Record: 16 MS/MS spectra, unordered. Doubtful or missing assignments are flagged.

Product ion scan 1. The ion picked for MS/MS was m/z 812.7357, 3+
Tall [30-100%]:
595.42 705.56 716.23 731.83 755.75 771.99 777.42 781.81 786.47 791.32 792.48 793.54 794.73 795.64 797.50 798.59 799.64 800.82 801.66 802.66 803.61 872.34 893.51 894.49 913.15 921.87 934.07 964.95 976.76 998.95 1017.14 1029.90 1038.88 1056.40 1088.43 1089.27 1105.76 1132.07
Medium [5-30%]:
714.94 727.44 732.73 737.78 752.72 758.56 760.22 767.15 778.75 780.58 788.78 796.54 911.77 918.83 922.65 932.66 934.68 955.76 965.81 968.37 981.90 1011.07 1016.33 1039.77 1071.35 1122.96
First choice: KLDQNSQPDQEFLAQVSM[Oxidation]VSR 0.75
Explained peaks: y5 at 595.42; y8 at 893.51; b17 2+ at 964.95; y17 2+ at 976.76; b18 2+ at 1038.88

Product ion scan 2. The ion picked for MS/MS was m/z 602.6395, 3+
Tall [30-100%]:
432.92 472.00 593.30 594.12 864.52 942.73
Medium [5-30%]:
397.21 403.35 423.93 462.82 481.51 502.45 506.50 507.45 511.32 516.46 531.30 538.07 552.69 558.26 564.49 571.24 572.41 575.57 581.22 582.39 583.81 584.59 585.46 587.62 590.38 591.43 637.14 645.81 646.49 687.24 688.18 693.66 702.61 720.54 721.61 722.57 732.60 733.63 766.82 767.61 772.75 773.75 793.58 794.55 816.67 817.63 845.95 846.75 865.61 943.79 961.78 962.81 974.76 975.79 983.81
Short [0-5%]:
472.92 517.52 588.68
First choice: HPAEGTEAAPLESIEVR 0.99
Explained peaks: b8 2+ at 397.21; y3 at 403.35; b9 2+ at 432.92; y8 2+ at 472.00; b10 2+ at 481.51; y9 2+ at 507.45; y4 at 516.46; y4 iso1 at 517.52; b11 2+ at 538.07; b6 at 593.30; b6 iso1 at 594.12; b14-H2O 2+ at 693.66; b14 2+ at 702.61; b7 at 722.57; y6 at 732.60; b8 at 793.58; b8 iso1 at 794.55; b16 2+ at 816.67; b9 at 864.52; b9 iso1 at 865.61; y8 at 942.73; y8 iso1 at 943.79; b10 at 961.78

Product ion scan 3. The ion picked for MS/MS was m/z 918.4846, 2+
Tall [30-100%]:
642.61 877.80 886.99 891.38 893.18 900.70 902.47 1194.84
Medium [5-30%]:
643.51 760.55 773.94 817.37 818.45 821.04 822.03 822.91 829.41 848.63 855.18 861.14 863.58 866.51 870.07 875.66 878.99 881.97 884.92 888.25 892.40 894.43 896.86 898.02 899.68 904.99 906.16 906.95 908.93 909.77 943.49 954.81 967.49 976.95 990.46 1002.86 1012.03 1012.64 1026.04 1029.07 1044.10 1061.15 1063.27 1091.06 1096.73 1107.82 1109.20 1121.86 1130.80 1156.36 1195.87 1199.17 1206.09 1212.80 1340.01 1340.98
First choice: HM[Oxidation]VLPEGISVDPSTLPK 0.60
Explained peaks: y6 at 642.61; y6 iso1 at 643.51; b8-H2O at 875.66; b11 at 1194.84; b11 iso1 at 1195.87; y13 at 1340.01; y13 iso1 at 1340.98

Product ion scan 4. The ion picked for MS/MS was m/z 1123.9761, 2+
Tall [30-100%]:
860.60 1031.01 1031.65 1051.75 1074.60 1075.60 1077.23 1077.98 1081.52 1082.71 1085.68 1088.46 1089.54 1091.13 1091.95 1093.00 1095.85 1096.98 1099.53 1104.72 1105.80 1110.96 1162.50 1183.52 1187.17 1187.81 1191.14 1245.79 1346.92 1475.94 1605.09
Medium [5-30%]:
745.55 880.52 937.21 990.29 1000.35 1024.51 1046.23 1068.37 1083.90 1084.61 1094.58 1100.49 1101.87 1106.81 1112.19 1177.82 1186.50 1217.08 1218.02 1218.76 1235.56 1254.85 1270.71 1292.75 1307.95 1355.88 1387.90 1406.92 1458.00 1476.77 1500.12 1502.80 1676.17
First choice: AEGAGGEAEEEEEVDDTGVEPK 0.90
Explained peaks: y7 at 745.55; y8 at 860.60; y11 at 1218.02; b13-H2O at 1270.71; y12 at 1346.92; b14 at 1387.90; y13 at 1475.94; y13 iso1 at 1476.77; b15 at 1502.80; y14 at 1605.09; y15 at 1676.17

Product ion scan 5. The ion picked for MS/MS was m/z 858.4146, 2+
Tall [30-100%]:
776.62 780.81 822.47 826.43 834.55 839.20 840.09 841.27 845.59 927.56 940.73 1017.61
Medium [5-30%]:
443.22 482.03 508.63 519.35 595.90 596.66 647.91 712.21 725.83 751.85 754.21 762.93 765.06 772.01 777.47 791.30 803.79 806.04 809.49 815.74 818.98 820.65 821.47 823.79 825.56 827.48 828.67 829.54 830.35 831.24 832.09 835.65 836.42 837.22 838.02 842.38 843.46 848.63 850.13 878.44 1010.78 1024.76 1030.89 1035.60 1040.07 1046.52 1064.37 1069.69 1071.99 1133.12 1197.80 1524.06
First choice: ALEEQQQLEQSGEAR 0.90
Explained peaks: b4 at 443.22; y5 at 519.35; y7 at 776.62; y7 iso1 at 777.47; b7-H2O at 809.49; b8 at 940.73; y9 at 1017.61; b9 at 1069.69; b10 at 1197.80

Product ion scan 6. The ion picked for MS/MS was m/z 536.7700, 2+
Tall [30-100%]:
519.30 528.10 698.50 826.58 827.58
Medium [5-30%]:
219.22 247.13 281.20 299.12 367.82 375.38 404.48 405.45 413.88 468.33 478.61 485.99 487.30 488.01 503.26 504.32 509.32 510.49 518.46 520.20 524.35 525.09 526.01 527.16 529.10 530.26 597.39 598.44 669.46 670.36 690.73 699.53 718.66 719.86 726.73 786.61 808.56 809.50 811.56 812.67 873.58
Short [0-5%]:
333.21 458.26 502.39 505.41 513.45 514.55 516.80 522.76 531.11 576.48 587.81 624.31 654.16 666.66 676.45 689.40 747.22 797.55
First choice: VFQTEYASK 0.98
Explained peaks: a2 at 219.22; b3 at 375.38; y7 2+ at 413.88; y4 at 468.33; y8 2+ at 487.30; p-H2O 2+ at 528.10; y5 at 597.39; y6 at 698.50; y6 iso1 at 699.53; y7-H2O at 808.56; y7-NH3 at 809.50; a7 at 811.56; y7 at 826.58; y7 iso1 at 827.58

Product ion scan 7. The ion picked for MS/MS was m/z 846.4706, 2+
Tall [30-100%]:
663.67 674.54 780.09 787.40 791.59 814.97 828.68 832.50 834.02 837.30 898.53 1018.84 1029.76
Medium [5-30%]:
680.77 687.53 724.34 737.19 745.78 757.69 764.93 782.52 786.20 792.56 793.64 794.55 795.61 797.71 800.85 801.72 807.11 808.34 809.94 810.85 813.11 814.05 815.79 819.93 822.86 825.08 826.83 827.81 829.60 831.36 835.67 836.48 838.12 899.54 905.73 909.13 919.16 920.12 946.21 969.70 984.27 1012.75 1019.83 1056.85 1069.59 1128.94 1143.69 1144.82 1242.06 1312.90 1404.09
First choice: LHEALVELLGQEAAAK 0.99
Explained peaks: b6 at 663.67; y7 at 674.54; y8 at 787.40; p-H2O 2+ at 837.30; b8 at 905.73; y10-NH3 at 1012.75; b9 at 1018.84; b9 iso1 at 1019.83; y10 at 1029.76; y11 at 1128.94; y12 at 1242.06; y13 at 1312.90; b13 at 1404.09

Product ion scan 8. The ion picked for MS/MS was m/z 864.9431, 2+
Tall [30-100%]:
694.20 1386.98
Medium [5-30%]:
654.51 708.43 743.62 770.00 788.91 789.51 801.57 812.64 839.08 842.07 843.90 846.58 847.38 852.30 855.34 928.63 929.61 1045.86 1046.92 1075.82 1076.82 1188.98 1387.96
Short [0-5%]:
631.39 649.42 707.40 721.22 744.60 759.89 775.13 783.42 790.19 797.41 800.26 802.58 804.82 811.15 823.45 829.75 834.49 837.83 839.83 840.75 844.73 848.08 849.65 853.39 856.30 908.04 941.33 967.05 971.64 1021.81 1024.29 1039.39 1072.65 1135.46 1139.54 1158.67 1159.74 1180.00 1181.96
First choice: GWVPTLFGYSAQGAFK 0.90
Explained peaks: b6 at 654.51; y13 2+ at 694.20; y7 at 708.43; y14 2+ at 743.62; b7 at 801.57; b7 iso1 at 802.58; y9 at 928.63; y9 iso1 at 929.61; b9 at 1021.81; y10 at 1075.82; y10 iso1 at 1076.82; y13 at 1386.98; y13 iso1 at 1387.96

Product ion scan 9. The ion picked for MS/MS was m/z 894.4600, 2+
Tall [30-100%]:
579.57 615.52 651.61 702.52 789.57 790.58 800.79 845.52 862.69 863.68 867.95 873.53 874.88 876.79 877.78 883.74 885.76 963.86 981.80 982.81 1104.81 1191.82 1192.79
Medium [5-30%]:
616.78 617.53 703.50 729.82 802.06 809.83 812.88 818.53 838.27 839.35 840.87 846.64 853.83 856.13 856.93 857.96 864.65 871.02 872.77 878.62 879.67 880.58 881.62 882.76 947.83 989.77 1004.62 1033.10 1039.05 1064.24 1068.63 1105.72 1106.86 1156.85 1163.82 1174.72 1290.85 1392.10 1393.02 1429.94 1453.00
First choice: VAILTVSDTVSSGNGPDR 0.99
Explained peaks: b6-H2O at 579.57; y6 at 615.52; y7 at 702.52; y7 iso1 at 703.50; y8 at 789.57; y8 iso1 at 790.58; y16 2+ at 809.83; b9-H2O at 882.76; p-H2O 2+ at 885.76; y10 at 989.77; y11 at 1104.81; y11 iso1 at 1105.72; y12-NH3 at 1174.72; y12 at 1191.82; y12 iso1 at 1192.79; y13 at 1290.85

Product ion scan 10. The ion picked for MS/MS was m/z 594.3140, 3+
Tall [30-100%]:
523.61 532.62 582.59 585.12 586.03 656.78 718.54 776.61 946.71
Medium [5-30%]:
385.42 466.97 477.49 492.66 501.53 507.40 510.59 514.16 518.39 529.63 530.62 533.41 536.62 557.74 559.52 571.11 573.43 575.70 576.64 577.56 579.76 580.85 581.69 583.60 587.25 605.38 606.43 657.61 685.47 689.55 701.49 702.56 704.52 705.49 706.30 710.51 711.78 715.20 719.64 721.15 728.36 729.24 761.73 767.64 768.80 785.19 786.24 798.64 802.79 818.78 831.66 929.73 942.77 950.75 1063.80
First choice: M[Oxidation]FRPTLSTLINENTK 0.95
Explained peaks: y8 2+ or b8-H2O 2+ at 466.97; y9 2+ at 510.59; b9 2+ at 532.62; y5 at 605.38; y5 iso1 at 606.43; b12-H2O 2+ or y6-NH3 at 701.49; b12 2+ at 710.51; y6 at 718.54; y6 iso1 at 719.64; b13 2+ at 767.64

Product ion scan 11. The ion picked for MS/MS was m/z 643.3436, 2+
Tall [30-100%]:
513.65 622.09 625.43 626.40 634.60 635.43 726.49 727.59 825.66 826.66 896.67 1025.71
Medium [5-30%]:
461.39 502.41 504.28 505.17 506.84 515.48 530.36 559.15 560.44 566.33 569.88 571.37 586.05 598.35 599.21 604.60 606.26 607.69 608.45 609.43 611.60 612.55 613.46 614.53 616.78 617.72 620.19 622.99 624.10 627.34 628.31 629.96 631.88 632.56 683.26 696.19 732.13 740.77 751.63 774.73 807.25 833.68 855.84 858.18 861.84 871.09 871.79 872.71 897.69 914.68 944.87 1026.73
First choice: FLEAVIEEHAK 0.99
Explained peaks: b4 at 461.39; y9 2+ at 513.65; b5 at 560.44; y5 at 613.46; p-H2O 2+ at 634.60; y6 at 726.49; y6 iso1 at 727.59; y7 at 825.66; y8 at 896.67; y8 iso1 at 897.69; y9 at 1025.71; y9 iso1 at 1026.73

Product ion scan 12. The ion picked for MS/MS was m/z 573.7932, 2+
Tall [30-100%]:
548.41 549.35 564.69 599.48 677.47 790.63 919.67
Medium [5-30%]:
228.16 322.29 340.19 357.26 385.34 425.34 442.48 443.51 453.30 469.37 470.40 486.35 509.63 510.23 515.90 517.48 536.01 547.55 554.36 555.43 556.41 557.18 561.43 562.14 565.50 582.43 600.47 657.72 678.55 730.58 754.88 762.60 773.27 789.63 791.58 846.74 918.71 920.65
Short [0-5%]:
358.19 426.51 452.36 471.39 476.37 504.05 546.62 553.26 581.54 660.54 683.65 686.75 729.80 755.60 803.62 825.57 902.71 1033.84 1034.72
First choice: INELEPEFR 0.99
Explained peaks: b2 at 228.16; y2 at 322.29; b3-NH3 at 340.19; b3 at 357.26; b3 iso1 at 358.19; b4-H2O at 452.36; b4-NH3 at 453.30; b4 at 470.40; b4 iso1 at 471.39; y8 2+ at 517.48; y4 at 548.41; y4 iso1 at 549.35; p-H2O 2+ at 564.69; b5-H2O at 581.54; b5-NH3 at 582.43; b5 at 599.48; b5 iso1 at 600.47; y5 at 677.47; y5 iso1 at 678.55; y6 at 790.63; y6 iso1 at 791.58; b7 at 825.57; y7 at 919.67; y7 iso1 at 920.65

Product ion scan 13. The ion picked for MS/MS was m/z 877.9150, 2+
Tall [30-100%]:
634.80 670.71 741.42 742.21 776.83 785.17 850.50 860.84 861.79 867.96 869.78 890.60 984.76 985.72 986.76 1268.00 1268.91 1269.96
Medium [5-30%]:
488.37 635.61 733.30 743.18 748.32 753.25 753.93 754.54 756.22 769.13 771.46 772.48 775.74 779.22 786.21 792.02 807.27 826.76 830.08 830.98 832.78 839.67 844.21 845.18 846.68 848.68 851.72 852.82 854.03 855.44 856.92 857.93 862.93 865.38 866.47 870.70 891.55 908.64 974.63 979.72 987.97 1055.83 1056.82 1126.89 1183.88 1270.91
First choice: EDGDAPDAPLDNAVLSR 0.90
Explained peaks: b5 at 488.37; y12 2+ at 634.80; y15 2+ at 756.22; b8 at 771.46; b9-H2O at 850.50; y9 at 984.76; y10 at 1055.83; y12 at 1268.00

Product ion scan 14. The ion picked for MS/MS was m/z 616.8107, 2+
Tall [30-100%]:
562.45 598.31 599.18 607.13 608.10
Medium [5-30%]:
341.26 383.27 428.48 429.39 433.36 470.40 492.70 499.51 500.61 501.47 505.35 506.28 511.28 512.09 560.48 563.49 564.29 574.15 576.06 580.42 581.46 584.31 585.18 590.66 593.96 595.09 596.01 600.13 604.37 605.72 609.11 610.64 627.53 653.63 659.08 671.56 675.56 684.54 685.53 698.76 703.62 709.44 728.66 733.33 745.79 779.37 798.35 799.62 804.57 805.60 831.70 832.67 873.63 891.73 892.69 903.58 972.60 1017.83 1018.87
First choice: SLEVEIGSADGR 0.90
Explained peaks: b4 at 429.39; y5 at 505.35; y6 at 562.45; y6 iso1 at 563.49; p-H2O 2+ at 608.10; b6-H2O at 653.63; b6 at 671.56; y7 at 675.56; b7 at 728.66; y8 at 804.57; y8 iso1 at 805.60; y9 at 903.58

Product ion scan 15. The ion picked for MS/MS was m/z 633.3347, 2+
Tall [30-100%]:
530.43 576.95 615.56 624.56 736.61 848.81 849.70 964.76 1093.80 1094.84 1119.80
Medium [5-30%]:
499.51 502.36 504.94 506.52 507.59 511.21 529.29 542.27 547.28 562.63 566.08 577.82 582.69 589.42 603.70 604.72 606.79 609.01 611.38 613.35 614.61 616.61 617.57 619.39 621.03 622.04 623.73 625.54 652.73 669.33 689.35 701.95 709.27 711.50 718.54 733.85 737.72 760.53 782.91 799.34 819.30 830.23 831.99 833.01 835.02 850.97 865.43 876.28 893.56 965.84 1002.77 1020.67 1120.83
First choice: TAEDLTEFLVK 0.99
Explained peaks: a5 at 502.36; y4 at 506.52; y4 iso1 at 507.59; b5 at 530.43; p-H2O 2+ at 624.56; y6-H2O at 718.54; y6 at 736.61; y6 iso1 at 737.72; b7 at 760.53; y7 at 849.70; y8 at 964.76; y8 iso1 at 965.84; b9 at 1020.67; y9 at 1093.80; y9 iso1 at 1094.84; b10 at 1119.80; b10 iso1 at 1120.83

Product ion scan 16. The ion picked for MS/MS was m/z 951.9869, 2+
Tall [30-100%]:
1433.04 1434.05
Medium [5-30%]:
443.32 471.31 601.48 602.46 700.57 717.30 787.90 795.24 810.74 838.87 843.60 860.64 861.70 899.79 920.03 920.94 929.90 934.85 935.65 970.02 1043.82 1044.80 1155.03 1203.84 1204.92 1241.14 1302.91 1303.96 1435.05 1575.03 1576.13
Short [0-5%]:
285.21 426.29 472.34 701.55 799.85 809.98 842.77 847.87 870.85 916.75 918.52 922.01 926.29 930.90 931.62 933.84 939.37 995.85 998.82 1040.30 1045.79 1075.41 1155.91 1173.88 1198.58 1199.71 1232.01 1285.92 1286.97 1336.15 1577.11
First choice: NLGWPYEPFVVPEEVK 0.99
Explained peaks: b4 at 471.31; b4 iso1 at 472.34; y5 at 601.48; y5 iso1 at 602.46; y6 at 700.57; y6 iso1 at 701.55; y12 2+ at 717.30; y14 2+ at 838.87; b7-NH3 at 843.60; b7 at 860.64; b7 iso1 at 861.70; y9 at 1043.82; y9 iso1 at 1044.80; b10 at 1203.84; b10 iso1 at 1204.92; b11-NH3 at 1285.92; b11-NH3 iso1 at 1286.97; b11 at 1302.91; b11 iso1 at 1303.96; y12 at 1433.04; y12 iso1 at 1434.05

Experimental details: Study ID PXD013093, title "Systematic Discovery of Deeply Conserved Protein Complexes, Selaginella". The sample analysed here came from Selaginella moellendorffii. The proteins had been digested by trypsin. Acquisition was done on Orbitrap Fusion Lumos. MS2 resolution: low (0.5 m/z tolerance).